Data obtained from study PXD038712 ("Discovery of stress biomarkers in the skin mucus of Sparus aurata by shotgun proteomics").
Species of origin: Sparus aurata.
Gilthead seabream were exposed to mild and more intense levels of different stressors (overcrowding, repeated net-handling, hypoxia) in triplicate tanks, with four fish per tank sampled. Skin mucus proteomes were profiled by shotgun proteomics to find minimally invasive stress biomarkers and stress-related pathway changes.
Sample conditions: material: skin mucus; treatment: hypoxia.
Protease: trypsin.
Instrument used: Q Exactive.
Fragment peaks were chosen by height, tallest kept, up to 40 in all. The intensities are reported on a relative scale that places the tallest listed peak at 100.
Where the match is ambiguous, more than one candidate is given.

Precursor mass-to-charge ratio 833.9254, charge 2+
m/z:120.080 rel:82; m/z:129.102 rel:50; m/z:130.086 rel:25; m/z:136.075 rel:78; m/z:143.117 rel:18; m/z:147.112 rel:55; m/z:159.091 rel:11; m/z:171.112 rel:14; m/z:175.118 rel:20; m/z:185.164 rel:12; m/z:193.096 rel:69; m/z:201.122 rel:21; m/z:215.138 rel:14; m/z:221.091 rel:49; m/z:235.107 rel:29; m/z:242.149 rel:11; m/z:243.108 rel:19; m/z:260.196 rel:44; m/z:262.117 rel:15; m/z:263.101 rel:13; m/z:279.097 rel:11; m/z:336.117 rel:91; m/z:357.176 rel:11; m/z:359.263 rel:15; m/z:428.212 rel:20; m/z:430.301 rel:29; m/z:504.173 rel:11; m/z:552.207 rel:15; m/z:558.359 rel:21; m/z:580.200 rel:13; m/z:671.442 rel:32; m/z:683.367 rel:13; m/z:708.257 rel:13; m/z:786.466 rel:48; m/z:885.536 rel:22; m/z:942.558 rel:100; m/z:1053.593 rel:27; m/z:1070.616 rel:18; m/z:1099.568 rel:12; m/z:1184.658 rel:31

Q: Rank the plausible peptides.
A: GYDFNQGVDLQAVLK
Estimated confidence: secure, 99%

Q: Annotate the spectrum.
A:
120.080 → imm F
129.102 → y1-H2O+
130.086 → y1-NH3+
136.075 → imm Y
143.117 → AV-CO internal
147.112 → y1+
171.112 → AV internal
193.096 → a2+
221.091 → b2+
235.107 → DF-CO internal
242.149 → LQ internal
243.108 → NQ internal
260.196 → y2+
262.117 → FN internal
263.101 → DF internal
279.097 → YD internal
336.117 → b3+
357.176 → DLQ internal
359.263 → y3+
428.212 → DLQA internal
430.301 → y4+
558.359 → y5+
580.200 → b5-NH3+
671.442 → y6+
708.257 → b6-NH3+
786.466 → y7+
885.536 → y8+
942.558 → y9+
1053.593 → y10-NH3+
1070.616 → y10+
1184.658 → y11+

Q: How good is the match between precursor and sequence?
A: Compared with the calculated m/z (833.9254), the error amounts to 0.0 ppm.

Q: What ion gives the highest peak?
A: The peak at m/z 942.558 comes from y9+, that is, the last 9 residues (GVDLQAVLK), charge 1+.